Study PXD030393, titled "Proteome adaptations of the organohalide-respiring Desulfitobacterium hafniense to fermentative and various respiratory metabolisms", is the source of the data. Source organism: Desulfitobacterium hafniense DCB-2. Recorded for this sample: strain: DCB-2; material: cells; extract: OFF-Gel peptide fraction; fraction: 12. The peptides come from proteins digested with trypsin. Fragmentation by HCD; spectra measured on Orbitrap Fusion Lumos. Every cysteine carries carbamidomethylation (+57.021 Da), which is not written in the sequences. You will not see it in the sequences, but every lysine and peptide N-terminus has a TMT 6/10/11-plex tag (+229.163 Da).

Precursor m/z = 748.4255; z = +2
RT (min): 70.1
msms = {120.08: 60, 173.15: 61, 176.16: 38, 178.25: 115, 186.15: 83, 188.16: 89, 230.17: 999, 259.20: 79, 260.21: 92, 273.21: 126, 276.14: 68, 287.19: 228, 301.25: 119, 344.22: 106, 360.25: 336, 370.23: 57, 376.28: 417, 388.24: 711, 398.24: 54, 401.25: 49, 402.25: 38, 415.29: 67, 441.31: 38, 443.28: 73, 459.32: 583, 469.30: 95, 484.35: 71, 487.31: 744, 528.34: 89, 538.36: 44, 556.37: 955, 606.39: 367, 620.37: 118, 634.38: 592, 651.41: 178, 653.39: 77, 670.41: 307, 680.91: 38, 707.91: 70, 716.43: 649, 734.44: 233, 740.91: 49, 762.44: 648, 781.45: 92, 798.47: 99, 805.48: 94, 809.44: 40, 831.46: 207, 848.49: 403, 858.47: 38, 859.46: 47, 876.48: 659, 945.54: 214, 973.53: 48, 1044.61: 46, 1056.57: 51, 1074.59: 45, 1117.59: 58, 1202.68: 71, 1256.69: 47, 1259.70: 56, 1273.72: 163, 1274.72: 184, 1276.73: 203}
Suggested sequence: GTVFQNPM(+15.99)K
Probability correct: 99%
Formula: C61[13C]8H112N14[15N]2O18S
Theoretical neutral mass: 1494.8270 Da
Backbone bonds with an ion: 8 of 8
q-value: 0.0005
Protein: Prokaryotic membrane lipoprotein lipid attachment site profile (Dhaf_3681, B8FR11)
Measured neutral mass: 1494.836 Da
Stretches of unproven order: none
Ion assignments: cleaved tag = 230.17; y3-CH4SO+ = 556.37; b3+ = 487.31; b2+ = 388.24; b6+ = 876.48; precursor-CH4SO++ = 716.43; b5+ = 762.44; b4+ = 634.38; a3+ = 459.32; y1+ = 376.28; a6+ = 848.49; a4+ = 606.39; a2+ = 360.25; y4-CH4SO+ = 670.41; a5+ = 734.44; b1+ = 287.19; a7+ = 945.54; y3+ = 620.37; y5-CH4SO+ = 798.47; b3-H2O+ = 469.30; a1+ = 259.20; internal-FQ = 276.14; immonium F = 120.08; b2-H2O+ = 370.23; b8-CH4SO+ = 1056.57; b7+ = 973.53; b6-NH3+ = 859.46; y7-CH4SO+ = 1044.61; b6-H2O+ = 858.47